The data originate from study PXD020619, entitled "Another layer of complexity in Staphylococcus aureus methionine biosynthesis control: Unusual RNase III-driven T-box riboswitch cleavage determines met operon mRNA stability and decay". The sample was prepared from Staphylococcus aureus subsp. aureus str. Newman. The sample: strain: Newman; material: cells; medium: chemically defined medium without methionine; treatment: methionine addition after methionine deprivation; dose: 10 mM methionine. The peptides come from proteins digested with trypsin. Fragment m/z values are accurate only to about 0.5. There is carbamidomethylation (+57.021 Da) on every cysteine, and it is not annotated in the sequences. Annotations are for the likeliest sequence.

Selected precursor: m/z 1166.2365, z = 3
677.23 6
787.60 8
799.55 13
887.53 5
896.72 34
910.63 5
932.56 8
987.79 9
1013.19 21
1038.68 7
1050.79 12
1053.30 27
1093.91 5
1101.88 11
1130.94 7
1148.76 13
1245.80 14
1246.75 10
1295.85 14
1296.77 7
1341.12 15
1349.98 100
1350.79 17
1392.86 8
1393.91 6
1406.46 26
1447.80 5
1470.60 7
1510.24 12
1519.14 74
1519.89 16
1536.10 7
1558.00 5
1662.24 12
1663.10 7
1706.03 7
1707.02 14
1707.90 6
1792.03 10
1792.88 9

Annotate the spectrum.
* 1038.68 = y8
* 1295.85 = y10 +KE
* 1558.00 = y12 +FD
* 1792.03 = y14 +PH
* 1053.30 = y17^2 +ALE
* 1349.98 = y22^2
* 1406.46 = y23^2 +L
* 1470.60 = y24^2 +K
* 1519.14 = y25^2 +P
* 1013.19 = y25^3
* 1050.79 = y26^3 +L
* 1093.91 = y27^3 +E
* 799.55 = b7
* 1130.94 = b10 +PYA
* 1392.86 = b12 +FD
* 1706.03 = b15 +ALE
* 1101.88 = b19^2
* 1536.10 = b26^2
* 1662.24 = b28^2 +HD
* 887.53 = y14-H2O^2
* 896.72 = b8 or y14^2
* 1296.77 = y10 iso1
* 1393.91 = b12 iso1
* 1792.88 = y14 iso1

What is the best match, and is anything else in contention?
AFELPKLPYAFDALEPHFDKETMEIHHDR - 99%

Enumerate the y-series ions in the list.
y8, y10, y12, y14, y17, y22, y23, y24, y25, y26 and y27.